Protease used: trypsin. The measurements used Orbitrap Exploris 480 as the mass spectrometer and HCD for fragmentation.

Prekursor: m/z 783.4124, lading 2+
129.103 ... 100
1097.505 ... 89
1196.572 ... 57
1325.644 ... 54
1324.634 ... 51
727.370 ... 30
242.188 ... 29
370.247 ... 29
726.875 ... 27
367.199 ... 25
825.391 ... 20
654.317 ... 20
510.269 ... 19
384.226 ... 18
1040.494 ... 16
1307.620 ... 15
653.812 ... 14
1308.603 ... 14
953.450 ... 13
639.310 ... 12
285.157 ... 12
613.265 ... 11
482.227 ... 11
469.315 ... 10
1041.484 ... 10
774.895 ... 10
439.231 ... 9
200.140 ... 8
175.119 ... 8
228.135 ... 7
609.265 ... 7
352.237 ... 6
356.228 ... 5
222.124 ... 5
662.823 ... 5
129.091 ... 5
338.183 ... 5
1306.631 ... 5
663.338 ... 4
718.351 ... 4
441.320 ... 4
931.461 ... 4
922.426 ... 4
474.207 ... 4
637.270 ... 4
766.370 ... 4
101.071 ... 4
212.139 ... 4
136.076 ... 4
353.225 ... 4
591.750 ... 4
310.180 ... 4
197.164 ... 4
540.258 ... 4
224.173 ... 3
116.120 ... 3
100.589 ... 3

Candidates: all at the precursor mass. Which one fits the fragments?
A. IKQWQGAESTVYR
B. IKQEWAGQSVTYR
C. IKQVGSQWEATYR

C.

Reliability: confident
Fragment matches: {"101.071": "imm. Q", "136.076": "imm. Y", "175.119": "y1", "200.140": "internal-QV-CO", "224.173": "b2-H2O", "228.135": "internal-QV", "242.188": "b2", "285.157": "internal-QVG", "338.183": "y2", "352.237": "b3-H2O", "356.228": "internal-KQV", "370.247": "b3", "439.231": "y3", "441.320": "a4", "469.315": "b4", "510.269": "y4", "639.310": "y5", "653.812": "y11-H2O++", "654.317": "y11-H2O++ isotope", "662.823": "y11++", "718.351": "y12-NH3++", "726.875": "y12++", "727.370": "y12++ isotope", "774.895": "precursor-NH3++", "825.391": "y6", "953.450": "y7", "1097.505": "y9", "1196.572": "y10", "1306.631": "y11-H2O", "1324.634": "y11", "1325.644": "y11 isotope"}